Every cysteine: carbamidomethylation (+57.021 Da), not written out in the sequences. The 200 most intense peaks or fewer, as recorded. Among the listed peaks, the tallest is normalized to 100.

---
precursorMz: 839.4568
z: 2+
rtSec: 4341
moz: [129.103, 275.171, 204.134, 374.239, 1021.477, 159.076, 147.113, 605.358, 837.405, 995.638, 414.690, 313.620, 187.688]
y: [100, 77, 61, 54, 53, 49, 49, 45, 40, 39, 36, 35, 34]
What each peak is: 147.113 y1 | 204.134 y2 | 275.171 y3 | 374.239 y4 | 159.076 b2 | 1021.477 b9 | 129.103 y1-18
Match: SAEEKEYALIAVVAGK
ID confidence: high, 90%
Modified residues: none; Monoisotopic mass: 1676.8985 Da; Bonds covered: 6 of 15; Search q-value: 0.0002; Protein match: DhaL domain-containing protein (SPD_0403, A0A0H2ZQS9); Organism: Streptococcus pneumoniae; Stretches of unproven order: S1-A2, E3-L9, I10-V12

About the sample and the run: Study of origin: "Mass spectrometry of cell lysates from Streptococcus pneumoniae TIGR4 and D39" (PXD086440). The study's record names Streptococcus pneumoniae TIGR4 and Streptococcus pneumoniae D39. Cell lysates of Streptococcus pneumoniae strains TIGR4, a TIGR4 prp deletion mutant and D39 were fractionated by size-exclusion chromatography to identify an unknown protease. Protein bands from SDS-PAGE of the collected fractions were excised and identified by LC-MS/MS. Conditions of this sample: strain: D39; genotype: wild type; material: cell lysate; extract: size-exclusion fractions 4-5, >10 kDa, SDS-PAGE band. Digestion: trypsin. The instrument used was Q Exactive HF.